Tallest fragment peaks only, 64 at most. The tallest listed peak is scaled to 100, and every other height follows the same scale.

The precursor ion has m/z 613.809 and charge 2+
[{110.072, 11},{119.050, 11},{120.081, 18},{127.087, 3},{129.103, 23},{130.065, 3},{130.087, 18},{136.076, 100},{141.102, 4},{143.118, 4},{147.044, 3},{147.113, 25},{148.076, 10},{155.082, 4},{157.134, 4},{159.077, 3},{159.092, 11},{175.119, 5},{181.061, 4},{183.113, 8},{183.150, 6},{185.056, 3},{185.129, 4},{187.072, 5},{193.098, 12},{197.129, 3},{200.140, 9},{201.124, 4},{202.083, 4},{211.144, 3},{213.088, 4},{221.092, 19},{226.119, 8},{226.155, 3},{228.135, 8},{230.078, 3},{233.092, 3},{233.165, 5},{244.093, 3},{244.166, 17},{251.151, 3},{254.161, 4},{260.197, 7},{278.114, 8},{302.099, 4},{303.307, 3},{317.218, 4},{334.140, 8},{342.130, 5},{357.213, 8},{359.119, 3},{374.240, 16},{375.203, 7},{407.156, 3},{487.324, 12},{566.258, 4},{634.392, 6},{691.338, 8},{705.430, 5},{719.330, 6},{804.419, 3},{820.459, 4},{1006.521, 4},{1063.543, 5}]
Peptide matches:
* YGGEDAFINIK (0.99)
Modified residues: none; Elemental formula: C56H83N13O18; Backbone bonds with an ion: 10 of 10; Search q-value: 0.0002; Protein match: Parkin coregulated gene protein homolog (Pacrg, Q9DAK2); Taxon: Mus musculus
Peak identities:
y1: 147.113
y2: 260.197
y3: 374.240
y4: 487.324
y5: 634.392
y6: 705.430
y7: 820.459
y9: 1006.521
y10: 1063.543
b2: 221.092
b3: 278.114
b4: 407.156
y1-H2O: 129.103
y1-NH3: 130.087
y3-NH3: 357.213
a2: 193.098
int GE-CO: 159.077
int GE: 187.072
int IN-CO: 200.140
int IN: 228.135
int GGE: 244.093
int GED: 302.099
int DAF: 334.140
int GGED: 359.119
int FIN: 375.203
F immonium: 120.081
Y immonium: 136.076

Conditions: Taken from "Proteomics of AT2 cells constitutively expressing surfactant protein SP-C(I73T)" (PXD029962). The sample material stems from Mus musculus. Sample conditions: strain: C57BL/6J; material: isolated lung alveolar type 2 cells; genotype: wild type (WT/CreERT). Cleavage enzyme: trypsin. For these measurements the instrument was Q Exactive HF and fragmentation was done by HCD.